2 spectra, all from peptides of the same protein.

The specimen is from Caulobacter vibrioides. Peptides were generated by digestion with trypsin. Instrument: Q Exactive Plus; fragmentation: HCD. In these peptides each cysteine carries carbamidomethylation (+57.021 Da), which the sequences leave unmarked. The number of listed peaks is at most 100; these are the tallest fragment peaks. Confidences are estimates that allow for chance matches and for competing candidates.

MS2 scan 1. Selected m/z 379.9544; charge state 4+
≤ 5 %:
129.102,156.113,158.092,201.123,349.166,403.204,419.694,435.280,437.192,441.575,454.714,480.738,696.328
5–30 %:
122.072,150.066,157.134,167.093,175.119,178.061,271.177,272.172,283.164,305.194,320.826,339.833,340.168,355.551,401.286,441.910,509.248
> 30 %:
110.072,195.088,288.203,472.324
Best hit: GHEEVREAHAILR, probability 99%
Fragment ions:
110.072  imm(H)
158.092  y1-NH3
167.093  a2
175.119  y1
195.088  b2
271.177  y2-NH3
288.203  y2
305.194  y5²⁺
349.166  b9³⁺
355.551  y9³⁺
401.286  y3
441.575  y11³⁺
441.910  y11³⁺ isotope
454.714  b8²⁺
472.324  y4

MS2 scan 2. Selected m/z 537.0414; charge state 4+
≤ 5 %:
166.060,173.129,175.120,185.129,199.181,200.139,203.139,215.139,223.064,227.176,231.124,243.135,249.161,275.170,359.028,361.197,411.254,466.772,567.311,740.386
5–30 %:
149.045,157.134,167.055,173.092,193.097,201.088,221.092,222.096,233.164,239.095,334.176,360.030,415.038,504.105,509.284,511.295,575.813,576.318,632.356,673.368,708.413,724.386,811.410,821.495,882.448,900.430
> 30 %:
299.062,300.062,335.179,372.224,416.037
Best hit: FLLHGDGAAIEAELAKHPGAK, probability 99%
Fragment ions:
200.139  y2-H2O
233.164  a2
275.170  y3
372.224  y4
411.254  y8²⁺
466.772  y9-H2O²⁺
509.284  y5
511.295  b4
575.813  y11²⁺
632.356  y12²⁺
708.413  y7
811.410  b8
821.495  y8
882.448  b9

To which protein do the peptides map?
Phosphate acyltransferase (plsX, Q9A8I5).

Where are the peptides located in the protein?
FLLHGDGAAIEAELAKHPGAK (37-57), GHEEVREAHAILR (191-203).

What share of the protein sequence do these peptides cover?
The peptides cover 34 of the 360 residues, i.e. 9%.